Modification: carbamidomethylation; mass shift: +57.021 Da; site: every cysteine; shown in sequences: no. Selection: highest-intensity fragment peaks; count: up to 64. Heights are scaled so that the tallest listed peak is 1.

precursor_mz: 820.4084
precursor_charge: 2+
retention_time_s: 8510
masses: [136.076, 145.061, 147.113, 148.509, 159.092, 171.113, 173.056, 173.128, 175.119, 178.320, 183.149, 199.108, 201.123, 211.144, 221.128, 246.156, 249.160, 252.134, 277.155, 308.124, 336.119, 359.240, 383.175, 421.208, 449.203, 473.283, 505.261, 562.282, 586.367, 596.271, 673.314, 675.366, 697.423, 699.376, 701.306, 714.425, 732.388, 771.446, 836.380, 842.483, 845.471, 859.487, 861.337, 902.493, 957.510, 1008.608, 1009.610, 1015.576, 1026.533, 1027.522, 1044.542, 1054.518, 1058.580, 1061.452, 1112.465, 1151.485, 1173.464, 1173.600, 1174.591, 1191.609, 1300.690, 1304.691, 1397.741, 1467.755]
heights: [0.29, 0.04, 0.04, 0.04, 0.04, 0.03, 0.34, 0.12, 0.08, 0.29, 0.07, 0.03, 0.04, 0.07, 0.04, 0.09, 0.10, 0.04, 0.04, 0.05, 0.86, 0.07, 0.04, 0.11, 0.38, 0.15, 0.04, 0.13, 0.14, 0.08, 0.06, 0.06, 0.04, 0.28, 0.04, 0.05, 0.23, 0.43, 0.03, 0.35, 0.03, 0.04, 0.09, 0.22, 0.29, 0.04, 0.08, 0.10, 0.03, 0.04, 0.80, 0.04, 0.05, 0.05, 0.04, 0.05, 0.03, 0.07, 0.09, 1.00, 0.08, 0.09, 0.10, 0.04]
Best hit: [Carbamyl]-EYIFSDAGQLNLAR (60%); alternatively [Carbamyl]-EYIFSDAGQINLAR (30%)
Precursor neutral mass: 1638.802 Da
Assignments for the leading candidate: y1 175.119 | y2 246.156 | y3 359.240 | y4 473.283 | y5 586.367 | y6 714.425 | y7 771.446 | y8 842.483 | y9 957.510 | y10 1044.542 | y11 1191.609 | y12 1304.691 | y13 1467.755 | b1 173.056 | b2 336.119 | b3 449.203 | b4 596.271 | y10-H2O 1026.533 | y10-NH3 1027.522 | y11-H2O 1173.600 | y11-NH3 1174.591 | a1 145.061 | a2 308.124 | a3 421.208 | int YI-CO 249.160 | int YI 277.155 | Imm-Y 136.076

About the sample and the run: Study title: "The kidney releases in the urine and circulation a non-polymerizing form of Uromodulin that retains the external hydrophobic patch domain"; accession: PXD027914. Conditions of this sample: organism: Homo sapiens; method: Orbitrap Fusion Lumos, trypsin digest, EThcD. Digestion: trypsin. Fragmentation type: HCD.